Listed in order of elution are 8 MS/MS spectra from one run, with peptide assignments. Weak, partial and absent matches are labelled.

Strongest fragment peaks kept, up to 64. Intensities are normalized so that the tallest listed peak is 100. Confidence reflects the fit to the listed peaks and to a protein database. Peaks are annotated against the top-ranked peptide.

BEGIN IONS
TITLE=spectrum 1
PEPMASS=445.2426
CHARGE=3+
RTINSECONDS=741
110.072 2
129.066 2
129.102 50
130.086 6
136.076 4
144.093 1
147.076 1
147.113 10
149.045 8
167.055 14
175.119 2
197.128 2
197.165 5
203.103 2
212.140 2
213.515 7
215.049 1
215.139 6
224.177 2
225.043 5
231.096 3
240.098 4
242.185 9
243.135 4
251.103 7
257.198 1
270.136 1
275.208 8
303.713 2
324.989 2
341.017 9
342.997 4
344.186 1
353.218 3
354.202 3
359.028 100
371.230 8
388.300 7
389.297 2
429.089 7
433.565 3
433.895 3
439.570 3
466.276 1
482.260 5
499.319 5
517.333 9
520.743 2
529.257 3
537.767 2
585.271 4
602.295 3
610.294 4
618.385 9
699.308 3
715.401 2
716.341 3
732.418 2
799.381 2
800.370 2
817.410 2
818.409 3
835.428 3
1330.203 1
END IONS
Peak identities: y_1-H2O = 129.102, y_1 = 147.113, y_5 = 618.385, b_2 = 242.185, y_4 = 517.333, b_3 = 371.230, y_2 = 275.208, y_1-NH3 = 130.086, b_4-NH3 = 482.260, y_4-H2O = 499.319, b_5-NH3 = 585.271, y_7-NH3 = 818.409, y_7 = 835.428, b_5 = 602.295, b_3-H2O = 353.218, b_6-NH3 = 699.308, prec-NH3+++ = 439.570, b_3-NH3 = 354.202, b_6 = 716.341, y_6-NH3 = 715.401, y_6 = 732.418, b_2-H2O = 224.177, y_9-H2O++ = 537.767, b_7-NH3 = 800.370, b_7-H2O = 799.381, y_7-H2O = 817.410, y_2-H2O = 257.198
Proposed peptides:
* KLEQCNTELKK 99%

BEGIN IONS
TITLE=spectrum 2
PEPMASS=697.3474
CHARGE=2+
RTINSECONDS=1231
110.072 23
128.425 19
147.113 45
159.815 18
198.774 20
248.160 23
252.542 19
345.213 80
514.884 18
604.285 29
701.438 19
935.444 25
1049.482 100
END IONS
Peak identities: b_9 = 1049.482, y_3 = 345.213, y_1 = 147.113, b_5 = 604.285, b_8 = 935.444, y_2 = 248.160
Proposed peptides:
* GNRFEPYANPTK 90%

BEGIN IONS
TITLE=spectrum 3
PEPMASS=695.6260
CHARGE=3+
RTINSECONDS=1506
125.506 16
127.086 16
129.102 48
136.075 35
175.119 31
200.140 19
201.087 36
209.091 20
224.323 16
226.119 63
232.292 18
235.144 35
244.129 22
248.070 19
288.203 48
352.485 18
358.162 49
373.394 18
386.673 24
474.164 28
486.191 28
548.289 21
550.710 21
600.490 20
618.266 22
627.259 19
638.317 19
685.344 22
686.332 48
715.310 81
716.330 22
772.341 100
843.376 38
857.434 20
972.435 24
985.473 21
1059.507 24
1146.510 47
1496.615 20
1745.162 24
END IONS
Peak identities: y_7 = 772.341, int AGP = 226.119, y_6++ = 358.162, y_8 = 843.376, y_1 = 175.119, b_4 = 474.164, y_7++ = 386.673, y_5 = 618.266, b_2 = 248.070, int PEAEAE = 627.259
Proposed peptides:
* C[+57.0215]SPEPEAEAEAAAGPGPC[+57.0215]ER 90%

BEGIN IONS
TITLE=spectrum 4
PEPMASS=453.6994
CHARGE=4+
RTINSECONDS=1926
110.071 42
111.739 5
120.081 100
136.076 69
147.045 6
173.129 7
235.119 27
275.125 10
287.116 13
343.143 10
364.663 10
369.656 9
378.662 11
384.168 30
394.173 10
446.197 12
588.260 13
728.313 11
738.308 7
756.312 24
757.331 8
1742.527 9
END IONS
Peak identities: F immonium = 120.081, Y immonium = 136.076, H immonium = 110.071, y_3 = 384.168, int PH = 235.119, b_7 = 756.312, y_5 = 588.260, y_2 = 287.116, b_7++ = 378.662, y_7-H2O = 728.313, y_7-H2O++ = 364.663, b_3-H2O = 394.173, b_2 = 275.125, b_6++ = 343.143, b_7-H2O++ = 369.656, b_7-H2O = 738.308
Proposed peptides:
* HHHTDGAYFGTGFPHM 90%

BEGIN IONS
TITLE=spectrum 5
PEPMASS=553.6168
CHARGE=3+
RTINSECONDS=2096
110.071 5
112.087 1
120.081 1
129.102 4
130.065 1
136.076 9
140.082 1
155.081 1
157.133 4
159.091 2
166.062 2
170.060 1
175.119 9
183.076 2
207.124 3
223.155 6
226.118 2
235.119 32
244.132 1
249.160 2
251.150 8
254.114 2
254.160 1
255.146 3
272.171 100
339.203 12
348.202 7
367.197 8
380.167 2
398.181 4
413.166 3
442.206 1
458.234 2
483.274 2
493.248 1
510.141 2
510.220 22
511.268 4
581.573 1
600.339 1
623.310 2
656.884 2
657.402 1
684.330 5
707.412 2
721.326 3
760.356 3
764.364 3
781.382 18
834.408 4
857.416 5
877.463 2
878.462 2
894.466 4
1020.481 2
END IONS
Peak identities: y_2 = 272.171, y_1 = 175.119, y_2-NH3 = 255.146, y_6 = 600.339, y_2-H2O = 254.160, R-NH3 immonium = 112.087
Proposed peptides:
* ASGRC[+57.0215]LC[+57.0215]RPGLTGPR with an M+1 precursor 35%

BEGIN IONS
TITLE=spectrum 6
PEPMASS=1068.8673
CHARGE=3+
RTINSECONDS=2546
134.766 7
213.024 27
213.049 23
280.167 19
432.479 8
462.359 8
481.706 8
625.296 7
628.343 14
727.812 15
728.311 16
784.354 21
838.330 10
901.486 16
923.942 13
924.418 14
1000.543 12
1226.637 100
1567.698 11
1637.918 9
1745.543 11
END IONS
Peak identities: y_11 = 1226.637, b_15++ = 784.354, y_8 = 901.486, b_14++ 13C = 728.311, b_14++ = 727.812, y_5 = 628.343, b_18-H2O++ = 923.942, y_9 = 1000.543, b_15 = 1567.698
Proposed peptides:
* SSPC[+57.0215]VHHHGSPGVDLPVTIPEVSSVPDQIR with an M+1 precursor 60%

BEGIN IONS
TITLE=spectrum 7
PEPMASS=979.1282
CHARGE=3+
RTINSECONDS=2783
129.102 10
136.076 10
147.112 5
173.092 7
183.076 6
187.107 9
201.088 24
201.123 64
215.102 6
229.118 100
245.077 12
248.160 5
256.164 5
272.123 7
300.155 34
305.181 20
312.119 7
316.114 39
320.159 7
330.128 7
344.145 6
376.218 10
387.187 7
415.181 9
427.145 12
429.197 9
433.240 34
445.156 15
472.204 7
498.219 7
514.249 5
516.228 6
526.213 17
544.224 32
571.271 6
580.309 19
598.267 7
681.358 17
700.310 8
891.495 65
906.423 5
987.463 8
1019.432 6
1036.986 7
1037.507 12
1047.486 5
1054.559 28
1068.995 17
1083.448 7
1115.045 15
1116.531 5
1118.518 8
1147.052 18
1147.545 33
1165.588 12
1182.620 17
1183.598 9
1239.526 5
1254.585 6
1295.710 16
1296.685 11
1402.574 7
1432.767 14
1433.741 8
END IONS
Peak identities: no ion series assigned
Proposed peptides: not identified

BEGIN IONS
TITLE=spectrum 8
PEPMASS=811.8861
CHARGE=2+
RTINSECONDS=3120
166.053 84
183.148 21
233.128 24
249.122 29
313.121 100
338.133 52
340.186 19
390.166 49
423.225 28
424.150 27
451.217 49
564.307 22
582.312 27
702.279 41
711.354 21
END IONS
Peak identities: y_2 = 313.121, y_1 = 166.053, b_3-H2O = 338.133, b_4-H2O = 451.217, int PYE = 390.166, y_5 = 702.279, y_2-CH4SO = 249.122, y_3-H2O = 424.150, b_5 = 582.312, b_5-H2O = 564.307, b_6 = 711.354, int PEL = 340.186
Proposed peptides:
* EPELLEPIPYEFM[+15.9949] 90%

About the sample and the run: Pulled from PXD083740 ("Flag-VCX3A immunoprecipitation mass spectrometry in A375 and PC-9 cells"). In terms of species, the sample is from Homo sapiens. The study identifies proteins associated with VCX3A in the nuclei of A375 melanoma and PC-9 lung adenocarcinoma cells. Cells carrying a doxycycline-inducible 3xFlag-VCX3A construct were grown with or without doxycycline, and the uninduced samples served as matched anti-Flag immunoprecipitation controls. Conditions of this sample: material: nuclear extract; genotype: doxycycline-inducible 3xFlag-VCX3A; extract: anti-Flag immunoprecipitate. Digestion of the proteins employed trypsin. For these measurements the instrument was Q Exactive HF and fragmentation was done by HCD.